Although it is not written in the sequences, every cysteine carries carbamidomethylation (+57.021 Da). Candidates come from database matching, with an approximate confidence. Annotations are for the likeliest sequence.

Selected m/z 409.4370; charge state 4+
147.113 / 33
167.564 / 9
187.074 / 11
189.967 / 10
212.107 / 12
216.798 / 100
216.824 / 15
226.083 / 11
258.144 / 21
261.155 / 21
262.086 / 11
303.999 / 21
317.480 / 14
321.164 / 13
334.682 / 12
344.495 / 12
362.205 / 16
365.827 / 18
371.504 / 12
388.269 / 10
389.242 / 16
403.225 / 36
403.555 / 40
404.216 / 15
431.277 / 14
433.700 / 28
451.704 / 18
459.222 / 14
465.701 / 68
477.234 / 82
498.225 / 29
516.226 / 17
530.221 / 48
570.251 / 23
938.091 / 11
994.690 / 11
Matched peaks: y1 147.11, y2 261.16, y3 362.21, y4 477.23, b4 570.25, b7++ 465.70, b8++ 530.22, y4-H2O 459.22
Assignment: M(ox)REHVM(ox)NEVDTNK
Reliability: high
Modifications: oxidation on M1 and oxidation on M6
Elemental formula: C64H107N21O25S2
Calculated mass: 1633.7188 Da
Intensity explained: 36%
Bond coverage: 7 of 12
From protein: Nucleobindin 2 (NUCB2, F6Q8A8)

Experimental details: Sample: Bos taurus. Sample conditions: material: testes parenchyma. The peptides result from digestion with trypsin. These are HCD spectra acquired on Q Exactive.